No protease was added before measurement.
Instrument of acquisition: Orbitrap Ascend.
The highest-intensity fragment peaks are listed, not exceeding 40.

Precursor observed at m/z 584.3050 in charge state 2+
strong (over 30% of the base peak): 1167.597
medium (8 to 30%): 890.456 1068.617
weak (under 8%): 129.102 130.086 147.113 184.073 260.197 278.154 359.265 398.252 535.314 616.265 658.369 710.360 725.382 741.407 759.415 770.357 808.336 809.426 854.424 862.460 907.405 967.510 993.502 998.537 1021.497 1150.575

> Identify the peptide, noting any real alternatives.
RQIPYTMMK
Probability: 99%

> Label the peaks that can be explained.
1167.597 (precursor+), 890.456 (b7+), 129.102 (y1-H2O+), 1021.497 (b8+), 759.415 (b6+), 993.502 (a8+), 862.460 (a7+), 278.154 (y2+), 741.407 (b6-H2O+), 130.086 (y1-NH3+), 770.357 (y6+), 147.113 (y1+), 398.252 (b3+), 658.369 (b5+)

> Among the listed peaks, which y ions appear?
y1, y2 and y6.